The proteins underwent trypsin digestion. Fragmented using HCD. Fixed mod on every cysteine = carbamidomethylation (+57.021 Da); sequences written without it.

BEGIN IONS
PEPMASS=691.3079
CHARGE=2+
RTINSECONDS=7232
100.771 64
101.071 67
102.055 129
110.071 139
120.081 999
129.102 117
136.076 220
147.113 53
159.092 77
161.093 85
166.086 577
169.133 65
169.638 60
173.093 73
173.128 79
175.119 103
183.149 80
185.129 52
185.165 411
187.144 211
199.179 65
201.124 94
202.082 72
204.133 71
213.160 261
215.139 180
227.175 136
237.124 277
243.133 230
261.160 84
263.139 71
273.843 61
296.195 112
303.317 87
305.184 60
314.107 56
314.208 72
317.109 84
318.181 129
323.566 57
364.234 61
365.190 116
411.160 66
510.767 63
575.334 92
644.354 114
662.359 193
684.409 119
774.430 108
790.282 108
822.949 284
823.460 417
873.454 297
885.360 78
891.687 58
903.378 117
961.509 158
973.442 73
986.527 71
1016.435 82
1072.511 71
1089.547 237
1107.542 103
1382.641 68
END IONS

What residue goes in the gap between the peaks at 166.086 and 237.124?
The interval measures 71.038 and matches alanine (A), residue mass 71.037.

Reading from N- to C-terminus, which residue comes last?
Phenylalanine, symbol F.

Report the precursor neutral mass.
The expression (m/z − 1.00728) × 2 evaluates to 1380.601 Da.

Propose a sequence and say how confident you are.
SNDSEQELLEAF, 0.99

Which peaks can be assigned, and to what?
* 101.071 = imm. Q
* 102.055 = imm. E
* 120.081 = imm. F
* 166.086 = y_1
* 202.082 = b_2
* 237.124 = y_2
* 317.109 = b_3
* 790.282 = b_7
* 885.360 = b_8-H2O

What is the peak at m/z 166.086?
m/z 166.086 represents y_1, namely the last residue (F), charge 1+.

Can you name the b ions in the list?
b2, b3 and b7.

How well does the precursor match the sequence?
Computed m/z 691.3095, giving -2.4 ppm error.

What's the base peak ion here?
The peak at m/z 120.081 is imm. F: the immonium ion of phenylalanine.